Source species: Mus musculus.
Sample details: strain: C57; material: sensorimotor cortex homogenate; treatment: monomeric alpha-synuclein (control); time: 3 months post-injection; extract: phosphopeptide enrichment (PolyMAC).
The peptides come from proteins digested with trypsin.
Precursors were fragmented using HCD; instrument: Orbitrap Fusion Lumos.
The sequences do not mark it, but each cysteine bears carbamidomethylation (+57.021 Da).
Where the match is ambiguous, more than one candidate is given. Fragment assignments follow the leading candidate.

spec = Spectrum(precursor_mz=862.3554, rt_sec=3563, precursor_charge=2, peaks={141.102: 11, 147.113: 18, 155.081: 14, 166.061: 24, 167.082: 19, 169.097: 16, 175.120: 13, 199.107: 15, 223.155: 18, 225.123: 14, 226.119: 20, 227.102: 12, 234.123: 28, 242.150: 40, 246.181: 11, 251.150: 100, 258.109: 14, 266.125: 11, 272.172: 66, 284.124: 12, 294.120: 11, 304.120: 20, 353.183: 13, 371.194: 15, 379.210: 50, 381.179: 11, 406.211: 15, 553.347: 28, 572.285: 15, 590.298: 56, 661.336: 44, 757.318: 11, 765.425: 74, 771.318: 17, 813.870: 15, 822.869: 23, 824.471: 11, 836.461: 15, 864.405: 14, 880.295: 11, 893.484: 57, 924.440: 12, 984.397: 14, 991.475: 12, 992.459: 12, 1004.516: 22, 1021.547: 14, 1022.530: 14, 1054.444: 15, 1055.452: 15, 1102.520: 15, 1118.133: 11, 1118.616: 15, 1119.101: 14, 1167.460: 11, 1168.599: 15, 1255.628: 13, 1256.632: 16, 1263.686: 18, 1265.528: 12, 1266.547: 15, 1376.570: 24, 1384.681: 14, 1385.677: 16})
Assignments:
mz,ion
147.113,y1
246.181,y2
406.211,y3
251.150,b2
379.210,b3
1054.444,b8
572.285,y5-H3PO4
223.155,a2
1055.452,b8 isotope
Likeliest peptide: LHQVY[Phospho]FDAPS[Phospho]CVK
Confidence in the match: secure
Competing matches: none
PTMs: phosphorylation on Y5 and phosphorylation on S10; Formula: C71H108N18O26P2S; Monoisotopic mass: 1722.6878 Da; Precursor error: +4.9 ppm; Cleavages seen: 6 of 12; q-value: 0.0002; Source protein: Synaptophysin (Syp, Q62277); Protein's organism: Mus musculus; Residues the ladder does not order: L1-H2, V4-A8, P9-S10